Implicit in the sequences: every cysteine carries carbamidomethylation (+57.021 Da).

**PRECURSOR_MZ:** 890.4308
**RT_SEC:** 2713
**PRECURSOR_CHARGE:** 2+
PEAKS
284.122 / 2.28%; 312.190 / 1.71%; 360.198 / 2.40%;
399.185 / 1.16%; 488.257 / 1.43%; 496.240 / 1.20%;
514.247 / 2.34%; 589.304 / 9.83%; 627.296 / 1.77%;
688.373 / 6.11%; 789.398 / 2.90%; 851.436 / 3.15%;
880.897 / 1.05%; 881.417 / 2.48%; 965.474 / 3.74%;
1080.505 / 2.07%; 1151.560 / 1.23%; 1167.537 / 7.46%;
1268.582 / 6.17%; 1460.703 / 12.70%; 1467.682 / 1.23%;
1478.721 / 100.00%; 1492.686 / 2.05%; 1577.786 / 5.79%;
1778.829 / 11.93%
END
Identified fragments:
360.198	y3 +GQR
488.257	y4 +Q
589.304	y5 +T
688.373	y6 +V
851.436	y7 +Y
965.474	y8 +N
1080.505	y9 +D
1167.537	y10 +S
1268.582	y11 +T
1478.721	y13 +PL
1577.786	y14 +V
789.398	y14(2+)
399.185	b4
1460.703	y13-H2O
284.122	b3-H2O
881.417	p-H2O(2+)
312.190	internal PLT
514.247	internal PLTSD
Assignment: DSVPLTSDNYVTQGQR 0.99
Chemical formula: C74H118N22O29; Error: +2.0 ppm; Explained intensity: 89%; Bonds covered: 12 of 15; From protein: Multiple inositol polyphosphate phosphatase 1 (LOC110528965, A0A060W0P5); Position in protein: 367-382; Precursor neutral mass: 1778.847 Da; Stretches of unproven order: D1-S2, G14-R16

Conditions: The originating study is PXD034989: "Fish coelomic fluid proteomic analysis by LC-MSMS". The digesting enzyme was trypsin. The experiment used timsTOF Pro as its mass spectrometer.